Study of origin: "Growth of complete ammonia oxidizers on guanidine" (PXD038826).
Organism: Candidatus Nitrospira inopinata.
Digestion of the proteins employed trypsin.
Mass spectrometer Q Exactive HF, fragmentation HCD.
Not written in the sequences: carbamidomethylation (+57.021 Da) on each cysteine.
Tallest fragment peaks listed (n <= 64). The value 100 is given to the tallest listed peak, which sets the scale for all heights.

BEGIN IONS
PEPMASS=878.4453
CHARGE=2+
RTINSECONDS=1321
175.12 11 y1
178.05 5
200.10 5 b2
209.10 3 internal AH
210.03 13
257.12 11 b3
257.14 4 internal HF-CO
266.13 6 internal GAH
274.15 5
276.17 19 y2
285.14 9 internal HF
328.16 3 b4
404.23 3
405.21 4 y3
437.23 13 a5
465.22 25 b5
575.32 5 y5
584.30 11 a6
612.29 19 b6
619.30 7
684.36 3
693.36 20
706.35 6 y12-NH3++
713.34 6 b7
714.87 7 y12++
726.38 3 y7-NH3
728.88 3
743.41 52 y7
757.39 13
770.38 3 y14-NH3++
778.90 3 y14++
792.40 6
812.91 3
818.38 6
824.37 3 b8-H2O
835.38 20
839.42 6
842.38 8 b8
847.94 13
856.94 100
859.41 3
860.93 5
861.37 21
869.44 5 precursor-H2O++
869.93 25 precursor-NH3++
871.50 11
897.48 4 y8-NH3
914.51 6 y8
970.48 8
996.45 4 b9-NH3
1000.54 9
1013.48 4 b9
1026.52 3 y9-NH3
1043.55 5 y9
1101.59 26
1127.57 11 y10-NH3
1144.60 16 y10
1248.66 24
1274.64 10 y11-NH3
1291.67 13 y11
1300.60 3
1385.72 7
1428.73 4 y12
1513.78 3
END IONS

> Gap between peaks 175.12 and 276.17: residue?
A difference of 101.05 is observed; it matches threonine (T), residue mass 101.05.

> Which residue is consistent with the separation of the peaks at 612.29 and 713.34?
The residue mass of threonine (T) is 101.05, which matches the gap of 101.05.

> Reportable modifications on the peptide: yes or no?
Yes. Modification list: carbamylation on K9.

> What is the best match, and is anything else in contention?
  AQGAHFTEK(carb)PAGLETR [fairly high]

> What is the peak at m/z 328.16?
You are looking at b4 at m/z 328.16, which corresponds to the first 4 residues (AQGA), charge 1+.

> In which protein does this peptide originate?
Ferredoxin (NITINOP_0224, A0A0S4KPH9), residues 189 to 204.

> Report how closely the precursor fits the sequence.
Error +3.4 ppm vs. calculated m/z 878.4423.